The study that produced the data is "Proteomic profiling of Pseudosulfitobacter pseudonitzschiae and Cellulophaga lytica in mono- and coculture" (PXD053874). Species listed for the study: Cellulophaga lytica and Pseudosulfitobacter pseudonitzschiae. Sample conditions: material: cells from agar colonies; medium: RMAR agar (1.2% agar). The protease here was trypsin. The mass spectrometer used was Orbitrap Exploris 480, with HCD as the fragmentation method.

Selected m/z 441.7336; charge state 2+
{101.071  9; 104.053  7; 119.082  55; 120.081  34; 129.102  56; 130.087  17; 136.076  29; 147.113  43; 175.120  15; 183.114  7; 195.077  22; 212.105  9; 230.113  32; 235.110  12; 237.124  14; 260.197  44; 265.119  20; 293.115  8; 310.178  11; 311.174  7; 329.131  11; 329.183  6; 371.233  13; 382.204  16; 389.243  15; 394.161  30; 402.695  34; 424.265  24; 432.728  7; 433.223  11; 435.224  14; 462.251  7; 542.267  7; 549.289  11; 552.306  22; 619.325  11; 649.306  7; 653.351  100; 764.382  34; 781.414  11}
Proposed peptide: TQTYELK (99%)
PTMs: none; Calculated monoisotopic mass: 881.4494 Da; Precursor mass error: +3.6 ppm; Matched intensity: 64%; Species: Cellulophaga lytica
Annotated peaks:
imm. Q: 101.071
y1-H2O: 129.102
y1-NH3: 130.087
imm. Y: 136.076
y1: 147.113
b2-H2O: 212.105
b2: 230.113
TY-CO internal: 237.124
y2: 260.197
TY internal: 265.119
YE internal: 293.115
y3-H2O: 371.233
y6-H2O^2+: 382.204
y3: 389.243
TYE internal: 394.161
precursor-H2O^2+: 432.728
precursor-NH3^2+: 433.223
y4: 552.306
y5: 653.351
y6-NH3: 764.382
y6: 781.414